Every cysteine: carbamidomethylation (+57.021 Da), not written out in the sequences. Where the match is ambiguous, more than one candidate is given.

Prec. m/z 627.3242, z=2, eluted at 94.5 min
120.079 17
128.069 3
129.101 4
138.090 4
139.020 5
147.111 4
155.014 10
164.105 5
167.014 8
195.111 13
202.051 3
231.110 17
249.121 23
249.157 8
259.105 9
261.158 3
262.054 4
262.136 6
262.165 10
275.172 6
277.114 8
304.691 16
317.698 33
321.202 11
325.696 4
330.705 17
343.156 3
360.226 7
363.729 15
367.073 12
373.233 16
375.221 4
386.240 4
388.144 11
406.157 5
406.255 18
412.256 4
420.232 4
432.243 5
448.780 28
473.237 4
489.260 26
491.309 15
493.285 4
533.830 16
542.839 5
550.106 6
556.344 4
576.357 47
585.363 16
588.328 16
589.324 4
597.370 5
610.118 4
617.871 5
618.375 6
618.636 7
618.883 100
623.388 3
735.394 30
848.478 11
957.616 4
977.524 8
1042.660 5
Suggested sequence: EFEIFVGGLDK
Posterior probability: 99%
Calculated monoisotopic mass: 1252.6340 Da; Precursor error: -0.1 ppm; Explained intensity: 27%; Bonds covered: 9 of 10; Precursor neutral mass: 1252.634 Da
Marked peaks: y1+ 147.111; y2+ 262.136; y3+ 375.221; y4+ 432.243; y5+ 489.260; y6+ 588.328; y7+ 735.394; y8+ 848.478; y9+ 977.524; b2+ 277.114; b3+ 406.157; y1-H2O+ 129.101; b2-H2O+ 259.105; b3-H2O+ 388.144; a2+ 249.121; internal GGLD 343.156; internal IFV 360.226; Imm-F 120.079

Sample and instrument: Experimental condition: organism: Nicotiana benthamiana. Proteolysis: trypsin. Instrument = Orbitrap Exploris 480; fragmentation = HCD.